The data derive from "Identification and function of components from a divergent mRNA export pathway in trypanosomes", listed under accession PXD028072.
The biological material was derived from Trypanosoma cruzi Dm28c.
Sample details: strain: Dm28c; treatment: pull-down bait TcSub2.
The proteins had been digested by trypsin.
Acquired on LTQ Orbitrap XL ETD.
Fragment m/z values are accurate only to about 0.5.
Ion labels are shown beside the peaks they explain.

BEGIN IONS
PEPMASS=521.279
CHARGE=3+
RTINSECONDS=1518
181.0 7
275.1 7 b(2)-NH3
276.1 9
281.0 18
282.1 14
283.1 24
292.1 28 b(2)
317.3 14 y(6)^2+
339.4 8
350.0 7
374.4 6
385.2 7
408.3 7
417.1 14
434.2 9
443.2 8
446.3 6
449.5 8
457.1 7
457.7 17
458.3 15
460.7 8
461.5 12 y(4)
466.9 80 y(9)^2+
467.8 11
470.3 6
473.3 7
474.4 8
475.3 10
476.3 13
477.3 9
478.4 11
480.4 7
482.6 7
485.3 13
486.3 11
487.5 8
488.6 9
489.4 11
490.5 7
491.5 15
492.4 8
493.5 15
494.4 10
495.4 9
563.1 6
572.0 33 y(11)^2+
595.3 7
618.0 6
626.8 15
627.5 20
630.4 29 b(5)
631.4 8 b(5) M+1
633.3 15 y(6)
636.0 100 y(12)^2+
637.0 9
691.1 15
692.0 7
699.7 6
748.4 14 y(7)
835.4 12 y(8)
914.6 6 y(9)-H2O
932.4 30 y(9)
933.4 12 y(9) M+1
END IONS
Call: YQKPIPSDGDKVSK
Probability: 99%
Alternatives: none in contention
Modified residues: none; Chemical formula: C69H112N18O23; Calculated mass: 1560.8148 Da; Bond coverage: 7 of 13; Taxon: Trypanosoma cruzi; Stretches of unproven order: Y1-Q2, P4-I5, G9-D10, K11-K14